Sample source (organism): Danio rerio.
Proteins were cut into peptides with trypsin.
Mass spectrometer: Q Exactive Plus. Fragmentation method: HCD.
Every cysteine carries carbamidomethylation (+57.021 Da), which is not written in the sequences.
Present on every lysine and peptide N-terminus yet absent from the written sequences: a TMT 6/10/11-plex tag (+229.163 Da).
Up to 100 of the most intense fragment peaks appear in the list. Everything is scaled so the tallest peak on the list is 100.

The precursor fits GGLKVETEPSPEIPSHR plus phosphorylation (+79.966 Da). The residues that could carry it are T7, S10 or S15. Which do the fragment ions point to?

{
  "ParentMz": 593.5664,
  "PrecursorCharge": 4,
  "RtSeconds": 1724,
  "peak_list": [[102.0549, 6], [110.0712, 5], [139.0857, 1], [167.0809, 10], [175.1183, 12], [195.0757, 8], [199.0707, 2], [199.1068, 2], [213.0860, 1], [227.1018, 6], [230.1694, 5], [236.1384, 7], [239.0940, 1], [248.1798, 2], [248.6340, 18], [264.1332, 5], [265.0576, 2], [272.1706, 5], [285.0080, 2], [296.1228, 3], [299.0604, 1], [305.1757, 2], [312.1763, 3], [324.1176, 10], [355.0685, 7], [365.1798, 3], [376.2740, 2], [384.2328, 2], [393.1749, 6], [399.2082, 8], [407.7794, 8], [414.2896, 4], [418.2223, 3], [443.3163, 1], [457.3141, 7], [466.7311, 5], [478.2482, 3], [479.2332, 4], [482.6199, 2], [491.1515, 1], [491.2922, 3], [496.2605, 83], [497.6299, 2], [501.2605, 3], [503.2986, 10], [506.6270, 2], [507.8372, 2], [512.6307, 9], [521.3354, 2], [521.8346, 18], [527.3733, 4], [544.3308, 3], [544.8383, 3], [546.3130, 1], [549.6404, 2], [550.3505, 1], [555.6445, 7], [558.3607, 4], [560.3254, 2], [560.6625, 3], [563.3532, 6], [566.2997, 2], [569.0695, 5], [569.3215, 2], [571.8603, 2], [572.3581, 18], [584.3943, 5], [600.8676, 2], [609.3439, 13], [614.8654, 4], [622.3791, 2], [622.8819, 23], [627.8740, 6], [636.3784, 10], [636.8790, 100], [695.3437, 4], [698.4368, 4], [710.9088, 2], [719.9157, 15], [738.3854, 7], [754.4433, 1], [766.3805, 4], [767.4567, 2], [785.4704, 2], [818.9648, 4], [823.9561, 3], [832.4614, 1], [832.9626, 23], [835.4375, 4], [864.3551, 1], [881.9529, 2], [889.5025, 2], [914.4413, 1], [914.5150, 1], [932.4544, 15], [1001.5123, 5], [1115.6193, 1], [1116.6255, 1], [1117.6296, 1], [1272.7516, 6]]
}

Supporting ion data: b7²⁺ at 572.3581, b8²⁺ at 636.8790 and b8 at 1272.7516. Fit: S10, not T7. A modification at S10 accounts for y4²⁺ at 248.6340, y4 at 496.2605 and y5 at 609.3439, whereas one at S15 does not. S10 carries the modification: GGLKVETEPS(+79.97)PEIPSHR.

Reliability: 99%
Peaks accounted for: 636.8790: b8²⁺; 496.2605: y4; 832.9626: b12-H3PO4²⁺; 521.8346: b6²⁺; 572.3581: b7²⁺; 248.6340: y4²⁺; 719.9157: b10-H3PO4²⁺; 609.3439: y5; 175.1183: y1; 407.7794: b4²⁺; 399.2082: y3; 457.3141: b5²⁺; 738.3854: y6; 563.3532: b7-H2O²⁺; 627.8740: b8-H2O²⁺; 1272.7516: b8; 227.1018: int EP; 102.0549: E immonium; 569.0695: precursor-H3PO4⁴⁺; 230.1694: intact tag; 1001.5123: y9-H3PO4; 110.0712: H immonium; 835.4375: y7; 479.2332: y4-NH3; 312.1763: y2; 418.2223: y7²⁺; 501.2605: y9-H3PO4²⁺; 478.2482: y4-H2O; 199.1068: int EP-CO; 889.5025: b13-H3PO4²⁺; 569.3215: precursor-H3PO4⁴⁺ M+1; 265.0576: int PS(+79.97); 305.1757: y5²⁺; 881.9529: b12²⁺; 491.1515: int EPS(+79.97)P